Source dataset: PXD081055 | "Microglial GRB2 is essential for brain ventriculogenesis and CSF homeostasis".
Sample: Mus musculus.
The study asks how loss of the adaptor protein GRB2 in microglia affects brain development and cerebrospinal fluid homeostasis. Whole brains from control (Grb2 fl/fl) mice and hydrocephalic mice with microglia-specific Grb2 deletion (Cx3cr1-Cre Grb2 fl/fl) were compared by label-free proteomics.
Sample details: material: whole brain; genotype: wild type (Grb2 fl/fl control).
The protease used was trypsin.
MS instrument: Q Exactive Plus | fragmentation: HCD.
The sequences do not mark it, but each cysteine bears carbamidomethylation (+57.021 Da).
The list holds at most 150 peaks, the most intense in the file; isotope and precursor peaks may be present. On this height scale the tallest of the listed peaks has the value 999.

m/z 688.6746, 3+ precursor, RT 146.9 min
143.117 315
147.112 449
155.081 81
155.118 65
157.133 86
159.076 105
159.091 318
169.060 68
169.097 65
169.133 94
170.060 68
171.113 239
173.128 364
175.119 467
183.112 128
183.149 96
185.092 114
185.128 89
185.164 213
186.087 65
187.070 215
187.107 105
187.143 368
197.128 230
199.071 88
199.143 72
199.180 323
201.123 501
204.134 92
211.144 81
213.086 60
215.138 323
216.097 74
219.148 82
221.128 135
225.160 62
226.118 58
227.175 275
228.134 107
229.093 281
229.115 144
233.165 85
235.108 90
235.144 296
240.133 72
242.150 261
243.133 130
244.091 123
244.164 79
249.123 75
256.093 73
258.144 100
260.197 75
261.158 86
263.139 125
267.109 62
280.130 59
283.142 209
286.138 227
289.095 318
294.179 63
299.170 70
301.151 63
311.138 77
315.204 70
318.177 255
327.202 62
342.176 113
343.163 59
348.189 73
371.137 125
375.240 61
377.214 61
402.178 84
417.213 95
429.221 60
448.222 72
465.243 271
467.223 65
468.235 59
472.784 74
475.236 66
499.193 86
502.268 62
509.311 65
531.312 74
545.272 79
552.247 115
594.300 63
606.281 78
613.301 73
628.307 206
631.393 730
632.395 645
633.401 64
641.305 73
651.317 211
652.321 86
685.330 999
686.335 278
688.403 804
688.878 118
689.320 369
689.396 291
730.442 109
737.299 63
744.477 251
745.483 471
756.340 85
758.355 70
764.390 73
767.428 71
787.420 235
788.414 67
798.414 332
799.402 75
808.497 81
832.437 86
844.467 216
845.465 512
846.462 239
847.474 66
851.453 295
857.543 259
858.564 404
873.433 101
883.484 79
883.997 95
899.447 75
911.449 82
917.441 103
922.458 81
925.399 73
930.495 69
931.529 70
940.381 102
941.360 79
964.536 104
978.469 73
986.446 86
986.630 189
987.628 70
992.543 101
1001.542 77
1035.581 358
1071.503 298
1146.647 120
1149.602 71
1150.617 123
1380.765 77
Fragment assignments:
mz,ion
147.112,y1
204.134,y2
318.177,y3
465.243,y4
628.307,y5
685.330,y6
343.163,y6 2+
798.414,y7
899.447,y8
1071.503,y10
263.139,b2
552.247,b5
651.317,b6
764.390,b7
922.458,b9
187.107,y2-NH3
301.151,y3-NH3
448.222,y4-NH3
235.144,a2
242.150,int(VAA)
244.091,int(AGD)
652.321,b6 isotope
686.335,y6 isotope
Suggested sequence: YVAAM[Oxidation]VLSAAGDTLGYFNGK (firm)
Molecular formula: C93H142N22O29S | Calculated mass: 2063.0034 Da | Error: -0.7 ppm | Explained intensity: 20%